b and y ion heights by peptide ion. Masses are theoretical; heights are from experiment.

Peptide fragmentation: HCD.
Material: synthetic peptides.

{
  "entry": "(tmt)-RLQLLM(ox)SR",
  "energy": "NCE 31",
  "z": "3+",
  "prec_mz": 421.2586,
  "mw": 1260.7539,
  "msms": [[175.12, 85, "y1"], [193.64, 40, "b1^2"], [250.18, 10, "b2^2"], [261.64, 8, "y4^2"], [262.15, 50, "y2"], [314.21, 52, "b3^2"], [370.75, 47, "b4^2"], [409.19, 48, "y3"], [427.29, 100, "b5^2"], [499.36, 77, "b2"], [500.81, 48, "b6^2"], [522.27, 35, "y4"], [544.33, 20, "b7^2"], [627.41, 8, "b3"], [635.35, 25, "y5"], [740.50, 12, "b4"], [853.58, 10, "b5"]]
}

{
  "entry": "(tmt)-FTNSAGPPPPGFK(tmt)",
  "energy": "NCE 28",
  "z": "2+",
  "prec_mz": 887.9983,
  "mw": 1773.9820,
  "msms": [[376.28, 27, "y1"], [377.24, 18, "b1"], [436.27, 2, "y6^2"], [478.29, 12, "b2"], [484.79, 15, "y7^2"], [513.30, 3, "y8^2"], [523.34, 8, "y2"], [580.37, 4, "y3"], [592.33, 14, "b3"], [677.42, 19, "y4"], [679.36, 28, "b4"], [750.40, 53, "b5"], [774.47, 43, "y5"], [807.42, 100, "b6"], [871.52, 48, "y6"], [904.47, 26, "b7"], [968.58, 62, "y7"], [1001.53, 11, "b8"], [1025.60, 45, "y8"], [1096.64, 15, "y9"], [1183.67, 9, "y10"], [1252.65, 4, "b11"], [1297.71, 7, "y11"], [1398.76, 9, "y12"], [1399.72, 14, "b12"]]
}

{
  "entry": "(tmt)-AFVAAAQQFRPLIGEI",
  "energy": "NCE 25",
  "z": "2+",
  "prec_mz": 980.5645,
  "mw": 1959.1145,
  "msms": [[301.21, 29, "b1"], [448.28, 21, "b2"], [547.34, 54, "b3"], [618.38, 33, "b4"], [641.39, 40, "y6"], [660.37, 27, "b10^2"], [689.42, 30, "b5"], [760.46, 30, "b6"], [765.44, 15, "b12^2"], [797.49, 25, "y7"], [821.99, 100, "b13^2"], [850.50, 16, "b14^2"], [888.51, 19, "b7"], [915.02, 95, "b15^2"], [944.56, 23, "y8"], [1016.57, 21, "b8"], [1072.61, 10, "y9"], [1163.64, 14, "b9"], [1200.67, 14, "y10"], [1271.71, 16, "y11"], [1319.74, 21, "b10"], [1342.75, 8, "y12"], [1413.78, 18, "y13"]]
}

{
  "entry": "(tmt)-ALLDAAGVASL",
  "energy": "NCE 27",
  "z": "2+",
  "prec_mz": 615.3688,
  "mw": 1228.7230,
  "msms": [[132.10, 5, "y1"], [219.13, 28, "y2"], [290.17, 13, "y3"], [446.26, 1, "y5"], [527.38, 2, "b3"], [642.40, 6, "b4"], [713.44, 10, "b5"], [784.48, 17, "b6"], [841.50, 100, "b7"], [940.57, 37, "b8"], [1011.60, 20, "b9"], [1098.64, 1, "b10"]]
}

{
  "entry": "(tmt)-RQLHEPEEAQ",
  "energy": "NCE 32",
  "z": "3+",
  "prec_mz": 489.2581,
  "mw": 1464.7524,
  "msms": [[147.08, 32, "y1"], [218.11, 9, "y2"], [382.74, 8, "b4^2"], [447.26, 29, "b5^2"], [495.79, 5, "b6^2"], [560.31, 36, "b7^2"], [624.83, 100, "b8^2"], [660.35, 43, "b9^2"], [764.47, 2, "b4"], [893.52, 5, "b5"]]
}

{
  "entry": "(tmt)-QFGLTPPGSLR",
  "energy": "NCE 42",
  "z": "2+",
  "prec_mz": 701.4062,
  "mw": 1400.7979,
  "msms": [[175.12, 85, "y1"], [288.20, 11, "y2"], [358.23, 100, "b1"], [375.24, 5, "y3"], [432.26, 5, "y4"], [505.30, 25, "b2"], [529.31, 12, "y5"], [562.32, 63, "b3"], [626.36, 58, "y6"], [675.40, 48, "b4"], [727.41, 11, "y7"], [776.45, 40, "b5"], [840.49, 4, "y8"], [897.52, 16, "y9"], [1027.58, 2, "b8"], [1044.58, 19, "y10"]]
}

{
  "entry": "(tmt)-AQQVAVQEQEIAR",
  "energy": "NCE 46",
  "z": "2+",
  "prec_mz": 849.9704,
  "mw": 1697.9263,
  "msms": [[175.12, 74, "y1"], [246.16, 16, "y2"], [301.21, 77, "b1"], [359.24, 22, "y3"], [429.27, 67, "b2"], [488.28, 7, "y4"], [557.32, 100, "b3"], [616.34, 17, "y5"], [656.39, 55, "b4"], [727.43, 64, "b5"], [745.38, 4, "y6"], [826.50, 18, "b6"], [873.44, 4, "y7"], [954.56, 6, "b7"], [972.51, 3, "y8"], [1043.55, 6, "y9"], [1083.60, 2, "b8"], [1142.62, 4, "y10"], [1270.68, 2, "y11"]]
}

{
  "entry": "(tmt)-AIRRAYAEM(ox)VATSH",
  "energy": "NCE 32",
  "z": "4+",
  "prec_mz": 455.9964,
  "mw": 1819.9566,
  "msms": [[156.08, 100, "y1"], [242.84, 4, "b4^3"], [243.11, 22, "y2"], [320.87, 4, "b6^3"], [344.16, 15, "y3"], [344.55, 4, "b7^3"], [387.56, 53, "b8^3"], [415.19, 25, "y4"], [436.57, 67, "b9^3"], [469.60, 24, "b10^3"], [493.28, 29, "b11^3"], [514.26, 9, "y5"], [516.32, 2, "b7^2"], [526.96, 11, "b12^3"], [555.97, 9, "b13^3"], [580.84, 22, "b8^2"], [654.36, 15, "b9^2"], [703.89, 5, "b10^2"], [739.41, 7, "b11^2"]]
}

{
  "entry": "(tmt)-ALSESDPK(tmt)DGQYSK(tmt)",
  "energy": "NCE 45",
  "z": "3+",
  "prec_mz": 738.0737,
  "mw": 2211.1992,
  "msms": [[301.21, 100, "b1"], [376.28, 27, "y1"], [414.29, 43, "b2"], [463.31, 31, "y2"], [501.32, 24, "b3"], [626.37, 24, "y3"], [630.37, 29, "b4"], [642.37, 4, "y7^2"], [643.87, 1, "b8^2"], [690.90, 30, "y8^2"], [701.38, 5, "b9^2"], [717.40, 14, "b5"], [729.90, 1, "b10^2"], [754.43, 6, "y4"], [793.92, 2, "b11^2"], [811.45, 42, "y5"], [832.42, 85, "b6"], [926.48, 17, "y6"], [929.48, 1, "b7"], [1380.79, 2, "y8"]]
}